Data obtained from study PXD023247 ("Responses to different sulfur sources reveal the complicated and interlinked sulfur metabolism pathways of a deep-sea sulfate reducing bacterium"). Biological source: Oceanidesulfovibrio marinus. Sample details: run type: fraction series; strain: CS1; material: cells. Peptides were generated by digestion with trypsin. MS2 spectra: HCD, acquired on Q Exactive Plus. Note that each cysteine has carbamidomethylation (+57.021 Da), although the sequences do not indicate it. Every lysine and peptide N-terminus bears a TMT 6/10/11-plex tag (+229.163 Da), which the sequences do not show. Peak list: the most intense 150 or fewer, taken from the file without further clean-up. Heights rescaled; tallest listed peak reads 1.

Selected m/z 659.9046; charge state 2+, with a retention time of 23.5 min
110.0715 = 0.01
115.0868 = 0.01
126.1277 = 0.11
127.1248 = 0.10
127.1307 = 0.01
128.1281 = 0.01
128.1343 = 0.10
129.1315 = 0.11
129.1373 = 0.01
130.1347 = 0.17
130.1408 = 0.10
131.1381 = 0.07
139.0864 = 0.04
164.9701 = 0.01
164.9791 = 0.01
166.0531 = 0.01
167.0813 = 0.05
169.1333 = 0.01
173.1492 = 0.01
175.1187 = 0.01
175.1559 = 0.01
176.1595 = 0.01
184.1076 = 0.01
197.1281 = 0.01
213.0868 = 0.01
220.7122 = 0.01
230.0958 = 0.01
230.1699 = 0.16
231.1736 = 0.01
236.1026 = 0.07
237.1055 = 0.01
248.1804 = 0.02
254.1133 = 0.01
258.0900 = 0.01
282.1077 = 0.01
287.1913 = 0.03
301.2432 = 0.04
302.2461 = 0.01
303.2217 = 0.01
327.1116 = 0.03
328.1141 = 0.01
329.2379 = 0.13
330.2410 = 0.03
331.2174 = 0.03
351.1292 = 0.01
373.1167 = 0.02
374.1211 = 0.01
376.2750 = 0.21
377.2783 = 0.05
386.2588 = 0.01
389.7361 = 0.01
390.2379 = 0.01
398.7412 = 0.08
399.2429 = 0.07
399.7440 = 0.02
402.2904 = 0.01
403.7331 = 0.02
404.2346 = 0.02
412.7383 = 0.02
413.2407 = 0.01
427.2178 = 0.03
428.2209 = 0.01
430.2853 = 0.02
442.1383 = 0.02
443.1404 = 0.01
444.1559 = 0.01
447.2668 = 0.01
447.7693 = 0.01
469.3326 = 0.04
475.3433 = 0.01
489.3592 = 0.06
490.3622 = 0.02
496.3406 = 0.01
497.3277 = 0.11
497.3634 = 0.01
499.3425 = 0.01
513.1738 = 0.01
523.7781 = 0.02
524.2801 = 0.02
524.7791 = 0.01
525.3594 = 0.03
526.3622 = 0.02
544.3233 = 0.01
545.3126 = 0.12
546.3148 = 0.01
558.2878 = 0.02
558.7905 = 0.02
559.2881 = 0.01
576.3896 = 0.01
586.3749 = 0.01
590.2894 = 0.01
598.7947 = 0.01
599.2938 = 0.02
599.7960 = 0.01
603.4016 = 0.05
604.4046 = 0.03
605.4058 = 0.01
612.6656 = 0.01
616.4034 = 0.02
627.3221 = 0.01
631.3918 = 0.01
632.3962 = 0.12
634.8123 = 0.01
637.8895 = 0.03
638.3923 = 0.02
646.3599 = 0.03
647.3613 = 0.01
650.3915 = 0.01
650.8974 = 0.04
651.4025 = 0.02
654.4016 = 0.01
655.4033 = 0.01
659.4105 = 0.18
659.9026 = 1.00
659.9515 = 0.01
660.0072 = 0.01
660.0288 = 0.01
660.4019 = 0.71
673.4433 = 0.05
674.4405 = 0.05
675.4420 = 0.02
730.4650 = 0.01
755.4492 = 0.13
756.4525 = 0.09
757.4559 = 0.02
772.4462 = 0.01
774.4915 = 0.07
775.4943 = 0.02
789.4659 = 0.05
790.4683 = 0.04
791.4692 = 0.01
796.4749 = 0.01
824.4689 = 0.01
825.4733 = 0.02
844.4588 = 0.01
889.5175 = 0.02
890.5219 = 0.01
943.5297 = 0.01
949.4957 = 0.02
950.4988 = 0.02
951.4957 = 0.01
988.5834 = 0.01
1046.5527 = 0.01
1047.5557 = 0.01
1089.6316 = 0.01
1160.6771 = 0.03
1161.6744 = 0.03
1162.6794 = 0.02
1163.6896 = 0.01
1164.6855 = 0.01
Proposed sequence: TVDTPTVK, secure, 99%
Modified residues: only the fixed ones
Theoretical neutral mass: 1317.7910 Da
Precursor error: +2.8 ppm
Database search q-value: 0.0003
From protein: Rhodanese-like domain-containing protein (DQK91_13555, A0A6P1ZDV7)
Position in protein: 54-61
Species: Oceanidesulfovibrio marinus
Order taken from the database: none
Interpreted peaks: {"376.2750": "y1", "475.3433": "y2", "576.3896": "y3", "673.4433": "y4", "774.4915": "y5", "889.5175": "y6", "988.5834": "y7", "331.2174": "b1", "430.2853": "b2", "545.3126": "b3", "646.3599": "b4", "844.4588": "b6", "943.5297": "b7", "303.2217": "a1", "402.2904": "a2", "650.8974": "precursor-H2O^2", "659.9026": "precursor^2", "230.1699": "tag ion", "126.1277": "reporter ion", "127.1248": "reporter ion", "127.1307": "reporter ion", "128.1281": "reporter ion", "128.1343": "reporter ion", "129.1315": "reporter ion", "129.1373": "reporter ion", "130.1347": "reporter ion", "130.1408": "reporter ion", "131.1381": "reporter ion", "231.1736": "tag ion isotope", "377.2783": "y1 isotope", "546.3148": "b3 isotope", "647.3613": "b4 isotope", "651.4025": "precursor-H2O^2 isotope", "775.4943": "y5 isotope", "890.5219": "y6 isotope"}